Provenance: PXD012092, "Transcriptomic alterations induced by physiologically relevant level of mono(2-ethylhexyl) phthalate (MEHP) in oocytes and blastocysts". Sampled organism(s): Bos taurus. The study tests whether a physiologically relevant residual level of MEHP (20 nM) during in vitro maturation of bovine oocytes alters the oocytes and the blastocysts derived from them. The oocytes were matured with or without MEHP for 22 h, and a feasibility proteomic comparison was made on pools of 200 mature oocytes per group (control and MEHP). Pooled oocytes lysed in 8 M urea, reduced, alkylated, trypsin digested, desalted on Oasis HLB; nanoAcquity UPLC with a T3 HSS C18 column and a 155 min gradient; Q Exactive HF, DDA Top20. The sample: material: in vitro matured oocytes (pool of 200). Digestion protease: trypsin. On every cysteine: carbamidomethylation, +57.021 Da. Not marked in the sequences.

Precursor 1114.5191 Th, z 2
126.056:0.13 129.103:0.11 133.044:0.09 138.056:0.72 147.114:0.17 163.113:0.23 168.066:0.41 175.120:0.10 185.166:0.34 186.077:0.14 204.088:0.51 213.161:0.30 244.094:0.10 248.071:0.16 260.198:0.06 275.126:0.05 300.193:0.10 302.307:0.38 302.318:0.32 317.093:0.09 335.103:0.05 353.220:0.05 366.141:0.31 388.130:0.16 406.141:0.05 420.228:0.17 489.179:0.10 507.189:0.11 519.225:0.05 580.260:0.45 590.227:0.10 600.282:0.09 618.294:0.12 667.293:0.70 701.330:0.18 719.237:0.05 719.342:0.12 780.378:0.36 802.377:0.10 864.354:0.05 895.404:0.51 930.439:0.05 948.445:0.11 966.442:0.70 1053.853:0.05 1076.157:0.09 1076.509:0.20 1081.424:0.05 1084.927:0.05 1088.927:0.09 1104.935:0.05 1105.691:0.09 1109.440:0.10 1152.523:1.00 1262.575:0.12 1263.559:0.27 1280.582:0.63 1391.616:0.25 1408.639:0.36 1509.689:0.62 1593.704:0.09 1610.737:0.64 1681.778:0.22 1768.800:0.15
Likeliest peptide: LVSCSATTQQWADLSCCLK
Conf.: 0.99
Next best: none
Mods: only the fixed ones; Chemical formula: C92H150N26O32S3; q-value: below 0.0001; Organism: Bos taurus; Precursor neutral mass: 2227.024 Da
Peak assignments: 129.103 y1-H2O, 133.044 Imm-C(cam), 147.114 y1, 185.166 a2, 213.161 b2, 248.071 internal SC, 260.198 y2, 300.193 b3, 317.093 internal SCS-H2O, 335.103 internal SCS, 406.141 internal SCSA, 420.228 y3, 580.260 y4, 600.282 b6-H2O, 618.294 b6, 667.293 y5, 701.330 b7-H2O, 719.342 b7, 780.378 y6, 802.377 b8-H2O, 895.404 y7, 930.439 b9-H2O, 948.445 b9, 966.442 y8, 1076.509 b10, 1152.523 y9, 1263.559 y10-NH3, 1280.582 y10, 1391.616 y11-NH3, 1408.639 y11, 1509.689 y12, 1593.704 y13-NH3, 1610.737 y13, 1681.778 y14, 1768.800 y15